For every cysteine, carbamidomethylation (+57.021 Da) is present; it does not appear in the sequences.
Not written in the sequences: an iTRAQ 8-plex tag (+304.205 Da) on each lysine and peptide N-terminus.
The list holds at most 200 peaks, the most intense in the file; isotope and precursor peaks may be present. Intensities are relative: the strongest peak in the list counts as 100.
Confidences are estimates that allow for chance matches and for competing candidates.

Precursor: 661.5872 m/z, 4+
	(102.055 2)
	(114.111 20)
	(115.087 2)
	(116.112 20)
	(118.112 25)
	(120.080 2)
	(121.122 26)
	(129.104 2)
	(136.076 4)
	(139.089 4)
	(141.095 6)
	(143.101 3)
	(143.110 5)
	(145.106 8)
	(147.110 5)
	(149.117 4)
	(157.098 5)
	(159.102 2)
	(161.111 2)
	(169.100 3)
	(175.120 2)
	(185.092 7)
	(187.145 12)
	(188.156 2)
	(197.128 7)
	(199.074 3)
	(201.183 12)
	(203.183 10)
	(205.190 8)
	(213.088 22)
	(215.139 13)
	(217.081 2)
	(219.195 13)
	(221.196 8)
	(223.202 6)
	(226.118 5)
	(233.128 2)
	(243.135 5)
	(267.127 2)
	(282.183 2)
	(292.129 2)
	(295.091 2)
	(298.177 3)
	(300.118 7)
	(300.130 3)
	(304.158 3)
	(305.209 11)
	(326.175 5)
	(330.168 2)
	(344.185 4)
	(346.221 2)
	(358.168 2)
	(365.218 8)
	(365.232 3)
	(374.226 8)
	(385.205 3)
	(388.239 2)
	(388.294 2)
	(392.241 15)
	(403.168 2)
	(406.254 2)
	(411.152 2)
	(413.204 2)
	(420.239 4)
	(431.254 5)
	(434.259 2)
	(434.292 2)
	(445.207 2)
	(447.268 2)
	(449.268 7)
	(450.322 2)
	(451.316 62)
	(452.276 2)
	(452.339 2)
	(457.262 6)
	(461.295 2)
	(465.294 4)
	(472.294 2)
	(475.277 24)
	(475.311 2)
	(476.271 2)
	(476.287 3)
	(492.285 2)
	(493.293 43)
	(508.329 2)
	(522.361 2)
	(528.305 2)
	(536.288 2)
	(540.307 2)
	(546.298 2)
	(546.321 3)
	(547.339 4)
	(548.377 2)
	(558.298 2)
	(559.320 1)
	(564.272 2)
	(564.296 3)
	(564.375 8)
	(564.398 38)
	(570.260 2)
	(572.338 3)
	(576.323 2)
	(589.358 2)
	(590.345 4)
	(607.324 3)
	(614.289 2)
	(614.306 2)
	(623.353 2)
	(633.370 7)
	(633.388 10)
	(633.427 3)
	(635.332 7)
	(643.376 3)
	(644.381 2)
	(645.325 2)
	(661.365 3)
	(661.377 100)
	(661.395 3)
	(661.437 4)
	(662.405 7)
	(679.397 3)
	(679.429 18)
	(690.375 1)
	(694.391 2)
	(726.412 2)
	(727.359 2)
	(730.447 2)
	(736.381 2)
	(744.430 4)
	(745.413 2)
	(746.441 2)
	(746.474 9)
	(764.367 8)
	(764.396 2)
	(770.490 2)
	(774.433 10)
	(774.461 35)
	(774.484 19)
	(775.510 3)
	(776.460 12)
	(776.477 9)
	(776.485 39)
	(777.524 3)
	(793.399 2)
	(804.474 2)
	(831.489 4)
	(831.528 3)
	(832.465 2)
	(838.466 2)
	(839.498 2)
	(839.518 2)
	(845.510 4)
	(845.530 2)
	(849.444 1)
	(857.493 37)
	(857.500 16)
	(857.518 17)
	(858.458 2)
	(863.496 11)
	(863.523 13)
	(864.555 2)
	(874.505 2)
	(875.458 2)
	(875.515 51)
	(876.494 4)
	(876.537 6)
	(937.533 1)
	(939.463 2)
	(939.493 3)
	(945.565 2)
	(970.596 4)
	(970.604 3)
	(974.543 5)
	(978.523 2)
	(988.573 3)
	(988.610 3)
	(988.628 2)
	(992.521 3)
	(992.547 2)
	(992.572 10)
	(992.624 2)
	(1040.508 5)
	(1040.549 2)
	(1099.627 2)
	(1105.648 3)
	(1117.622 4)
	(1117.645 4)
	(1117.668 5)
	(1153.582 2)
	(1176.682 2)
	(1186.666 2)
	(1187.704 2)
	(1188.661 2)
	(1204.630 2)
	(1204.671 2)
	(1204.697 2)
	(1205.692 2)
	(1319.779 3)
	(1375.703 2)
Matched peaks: [(175.12, "y1 +R"), (304.16, "y2 +E"), (570.26, "y4 +HE"), (939.46, "y8"), (1040.51, "y9 +T"), (1153.58, "y10 +L"), (385.21, "y10 3+"), (420.24, "b1 +D"), (564.30, "b3 +SG"), (635.33, "b4 +A"), (764.37, "b5 +E"), (793.40, "y6-H2O"), (392.24, "a1"), (536.29, "a3"), (736.38, "a5"), (102.06, "immonium E"), (136.08, "immonium Y"), (114.11, "tag reporter"), (116.11, "tag reporter"), (118.11, "tag reporter"), (121.12, "tag reporter")]
Likeliest peptide: DSGAEPPQYQLLTGAQIHEER, 0.90
Modified residues: only the fixed ones
Calculated mass: 2642.3243 Da
Intensity explained: 12%
Cleavages seen: 10 of 20
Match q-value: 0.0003
Protein's organism: Felis catus
Order not fixed by the main ion series: S2-G3, P6-L11, G14-I17, H18-E19

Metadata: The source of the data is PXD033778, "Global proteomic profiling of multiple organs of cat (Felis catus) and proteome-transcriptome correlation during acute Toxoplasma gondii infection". Source organism: Felis catus. Recorded for this sample: time: 7 days post-infection. Proteins were digested with trypsin. Tandem mass spectra were obtained on TripleTOF 5600.